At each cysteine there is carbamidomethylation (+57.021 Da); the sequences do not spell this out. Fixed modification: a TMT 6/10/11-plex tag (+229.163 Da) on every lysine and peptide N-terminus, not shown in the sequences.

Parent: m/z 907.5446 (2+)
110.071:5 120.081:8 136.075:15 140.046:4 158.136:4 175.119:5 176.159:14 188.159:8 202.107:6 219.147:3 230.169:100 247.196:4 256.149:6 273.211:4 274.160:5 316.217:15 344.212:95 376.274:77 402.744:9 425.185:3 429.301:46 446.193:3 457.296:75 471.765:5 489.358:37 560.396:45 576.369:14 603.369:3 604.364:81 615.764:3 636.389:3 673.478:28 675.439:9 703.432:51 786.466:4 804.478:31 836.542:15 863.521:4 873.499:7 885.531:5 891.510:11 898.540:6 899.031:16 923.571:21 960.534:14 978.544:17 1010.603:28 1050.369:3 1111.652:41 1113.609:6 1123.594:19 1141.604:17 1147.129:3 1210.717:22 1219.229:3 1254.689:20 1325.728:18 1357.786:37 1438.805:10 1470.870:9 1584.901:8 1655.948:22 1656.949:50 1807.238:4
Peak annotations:
y1 +K: 376.274
y2 +L: 489.358
y3 +A: 560.396
y4 +L: 673.478
y5 +Y: 836.542
y6 +S: 923.571
y7 +S: 1010.603
y8 +T: 1111.652
y9 +V: 1210.717
y10 +F: 1357.786
y11 +I: 1470.870
b1 +N: 344.212
b2 +I: 457.296
b3 +F: 604.364
b4 +V: 703.432
b5 +T: 804.478
b6 +S: 891.510
b7 +S: 978.544
b8 +Y: 1141.604
b9 +L: 1254.689
b10 +A: 1325.728
b11 +L: 1438.805
b5-H2O: 786.466
b6-H2O: 873.499
b7-H2O: 960.534
b8-H2O: 1123.594
a1: 316.217
a2: 429.301
a3: 576.369
a4: 675.439
a6: 863.521
a8: 1113.609
precursor-H2O^2: 898.540
precursor-NH3^2: 899.031
Imm-F: 120.081
Imm-Y: 136.075
intact tag: 230.169
Interpretation: NIFVTSSYLALK
Estimated probability: 0.99
Mods: only the fixed ones
Molecular formula: C80[13C]8H142N16[15N]2O22
Mass error: -0.5 ppm
Intensity explained: 85%
Bond coverage: 11 of 11
Protein: Uncharacterized protein (NEMVEDRAFT_v1g207976, A7S7G8)
Position in protein: 533-544
Species: Nematostella vectensis
Neutral mass: 1813.075 Da
Residues whose order the peaks leave open: none

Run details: Taxonomy: Nematostella vectensis. The sample: material: decellularized mesoglea (extracellular matrix). Digestion was done with trypsin. The mass spectrometer used for acquisition was Q Exactive.